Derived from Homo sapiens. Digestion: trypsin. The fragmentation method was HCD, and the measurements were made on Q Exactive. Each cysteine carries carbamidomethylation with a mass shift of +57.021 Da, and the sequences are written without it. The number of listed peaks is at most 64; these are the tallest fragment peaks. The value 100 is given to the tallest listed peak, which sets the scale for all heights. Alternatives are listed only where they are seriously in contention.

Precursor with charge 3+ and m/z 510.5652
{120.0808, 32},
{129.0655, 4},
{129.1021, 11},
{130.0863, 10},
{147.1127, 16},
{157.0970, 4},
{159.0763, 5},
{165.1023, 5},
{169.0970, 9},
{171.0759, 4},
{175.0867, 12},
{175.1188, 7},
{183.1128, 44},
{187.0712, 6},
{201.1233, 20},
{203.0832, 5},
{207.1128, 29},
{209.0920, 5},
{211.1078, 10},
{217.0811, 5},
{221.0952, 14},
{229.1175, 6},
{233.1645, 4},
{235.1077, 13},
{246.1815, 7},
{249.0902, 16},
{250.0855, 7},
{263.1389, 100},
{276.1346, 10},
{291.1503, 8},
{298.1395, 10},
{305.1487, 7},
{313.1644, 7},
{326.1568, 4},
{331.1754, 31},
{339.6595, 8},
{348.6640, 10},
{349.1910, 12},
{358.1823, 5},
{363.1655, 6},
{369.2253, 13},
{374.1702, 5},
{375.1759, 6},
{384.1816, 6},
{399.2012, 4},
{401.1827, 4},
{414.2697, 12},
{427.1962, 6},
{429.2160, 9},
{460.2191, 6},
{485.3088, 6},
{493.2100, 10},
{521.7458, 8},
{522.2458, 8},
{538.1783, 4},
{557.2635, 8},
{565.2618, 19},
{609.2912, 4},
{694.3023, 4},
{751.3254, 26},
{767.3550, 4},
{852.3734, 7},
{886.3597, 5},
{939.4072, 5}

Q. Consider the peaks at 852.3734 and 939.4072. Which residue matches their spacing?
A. The gap amounts to 87.0338; the matching residue is serine (S) at residue mass 87.0320.

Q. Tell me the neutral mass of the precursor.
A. 1528.674 Da, i.e. (m/z − 1.00728) × 3.

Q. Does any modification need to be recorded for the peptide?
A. Yes, oxidation on W12.

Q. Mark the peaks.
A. 147.1127 y1; 349.1910 y2; 565.2618 y4; 694.3023 y5; 751.3254 y6; 852.3734 y7; 939.4072 y8; 229.1175 b2; 129.1021 y1-H2O; 130.0863 y1-NH3; 331.1754 y2-H2O; 460.2191 y3-H2O; 211.1078 b2-H2O; 298.1395 b3-H2O; 201.1233 a2; 363.1655 int. SFQ; 374.1702 int. QSTG; 120.0808 imm F

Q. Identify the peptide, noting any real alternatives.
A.
1. EVSFQSTGESEW(ox)K (very likely, 90%)

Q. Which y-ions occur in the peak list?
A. y1, y2, y4, y5, y6, y7 and y8.

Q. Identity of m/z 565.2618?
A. It is y4 at m/z 565.2618: the last 4 residues (SEWK), charge 1+.